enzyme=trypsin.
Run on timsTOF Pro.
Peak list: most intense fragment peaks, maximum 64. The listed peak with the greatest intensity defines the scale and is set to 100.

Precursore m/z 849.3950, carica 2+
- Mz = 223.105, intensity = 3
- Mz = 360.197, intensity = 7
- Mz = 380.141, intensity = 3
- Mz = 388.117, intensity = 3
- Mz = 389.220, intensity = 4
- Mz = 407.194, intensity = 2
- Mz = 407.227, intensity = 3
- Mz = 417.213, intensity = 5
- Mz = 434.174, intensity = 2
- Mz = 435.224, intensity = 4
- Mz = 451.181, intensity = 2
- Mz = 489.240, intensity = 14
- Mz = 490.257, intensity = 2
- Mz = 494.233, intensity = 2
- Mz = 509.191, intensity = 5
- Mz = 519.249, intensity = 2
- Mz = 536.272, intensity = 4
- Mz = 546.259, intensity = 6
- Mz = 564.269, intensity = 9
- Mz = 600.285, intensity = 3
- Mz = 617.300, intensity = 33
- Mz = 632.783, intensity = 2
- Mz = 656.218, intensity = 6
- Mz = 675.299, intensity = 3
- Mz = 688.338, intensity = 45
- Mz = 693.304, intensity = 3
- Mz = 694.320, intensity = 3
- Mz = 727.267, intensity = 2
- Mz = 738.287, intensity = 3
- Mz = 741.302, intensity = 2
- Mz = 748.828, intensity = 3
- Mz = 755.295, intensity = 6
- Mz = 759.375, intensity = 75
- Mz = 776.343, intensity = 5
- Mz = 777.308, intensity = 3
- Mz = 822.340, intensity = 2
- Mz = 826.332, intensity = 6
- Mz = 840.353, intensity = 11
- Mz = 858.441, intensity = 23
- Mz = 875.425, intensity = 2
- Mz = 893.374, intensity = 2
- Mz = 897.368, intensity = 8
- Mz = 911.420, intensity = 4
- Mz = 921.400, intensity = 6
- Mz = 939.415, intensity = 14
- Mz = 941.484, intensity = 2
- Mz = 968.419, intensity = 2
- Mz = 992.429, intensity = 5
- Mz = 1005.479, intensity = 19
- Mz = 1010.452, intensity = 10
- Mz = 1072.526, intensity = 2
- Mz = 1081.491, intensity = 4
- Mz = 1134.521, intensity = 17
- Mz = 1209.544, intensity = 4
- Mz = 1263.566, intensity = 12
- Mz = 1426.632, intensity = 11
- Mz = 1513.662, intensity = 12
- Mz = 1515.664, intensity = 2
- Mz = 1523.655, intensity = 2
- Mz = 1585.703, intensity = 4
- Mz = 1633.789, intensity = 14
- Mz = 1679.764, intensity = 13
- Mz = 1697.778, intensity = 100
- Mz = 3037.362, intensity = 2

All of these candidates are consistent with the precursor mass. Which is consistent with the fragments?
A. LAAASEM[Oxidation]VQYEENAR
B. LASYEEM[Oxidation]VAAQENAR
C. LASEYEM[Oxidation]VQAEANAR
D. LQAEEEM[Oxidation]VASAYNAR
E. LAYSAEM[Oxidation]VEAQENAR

B, i.e. LASYEEM[Oxidation]VAAQENAR. A count of matched b and y ions gives 5 for A, 20 for B, 12 for C, 4 for D and 11 for E.

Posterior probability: 0.99
Explained peaks: 360.197 = y3, 489.240 = y4, 617.300 = y5, 688.338 = y6, 759.375 = y7, 858.441 = y8, 1005.479 = y9, 1134.521 = y10, 1263.566 = y11, 1426.632 = y12, 1513.662 = y13, 435.224 = b4, 564.269 = b5, 693.304 = b6, 840.353 = b7, 939.415 = b8, 1010.452 = b9, 1081.491 = b10, 1209.544 = b11, 1523.655 = b14, 941.484 = y9-64, 494.233 = y9-18(2+), 748.828 = y13-17(2+), 417.213 = b4-18, 546.259 = b5-18, 675.299 = b6-18, 776.343 = b7-64, 822.340 = b7-18, 921.400 = b8-18, 992.429 = b9-18, 407.227 = a4, 536.272 = a5, 911.420 = a8, 1697.778 = p, 451.181 = internal ASYE, 509.191 = internal SYEE